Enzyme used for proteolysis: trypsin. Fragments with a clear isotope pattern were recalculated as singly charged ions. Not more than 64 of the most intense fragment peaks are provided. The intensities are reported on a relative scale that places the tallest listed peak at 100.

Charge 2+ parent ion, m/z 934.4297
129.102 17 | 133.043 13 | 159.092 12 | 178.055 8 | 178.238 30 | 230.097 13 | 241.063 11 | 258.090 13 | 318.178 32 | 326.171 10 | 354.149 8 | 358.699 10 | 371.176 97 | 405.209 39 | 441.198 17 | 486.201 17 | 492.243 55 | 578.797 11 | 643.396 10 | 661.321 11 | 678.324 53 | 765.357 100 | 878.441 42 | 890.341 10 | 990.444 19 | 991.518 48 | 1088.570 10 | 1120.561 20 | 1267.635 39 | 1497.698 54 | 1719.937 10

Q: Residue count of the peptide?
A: 16 residues long.

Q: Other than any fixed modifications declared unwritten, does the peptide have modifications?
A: Yes. Modification entry: carbamidomethylation on C1.

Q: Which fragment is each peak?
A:
y7: 765.357
b3: 371.176
y5: 492.243
y13: 1497.698
y6: 678.324
y9: 991.518
y8: 878.441
y4: 405.209
y11: 1267.635
y3: 318.178
y10: 1120.561
y1-H2O: 129.102
int. PLDD: 441.198
b4: 486.201
a1: 133.043
a2: 230.097
b2: 258.090
W immonium: 159.092
int. PLD: 326.171

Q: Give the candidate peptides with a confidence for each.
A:
- C[Carbamidomethyl]PLDDFELLSWSSGNK - 0.99

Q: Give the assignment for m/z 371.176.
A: m/z 371.176 is identified as b3, representing the first 3 residues (CPL), charge 1+.

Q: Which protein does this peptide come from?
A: DNA topoisomerase (LOC113499814, A0A7E5W654, Trichoplusia ni), residues 665 to 680.

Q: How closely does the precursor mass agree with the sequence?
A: Computed m/z 934.4302, giving -0.5 ppm error.

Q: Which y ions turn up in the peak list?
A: y3, y4, y5, y6, y7, y8, y9, y10, y11 and y13.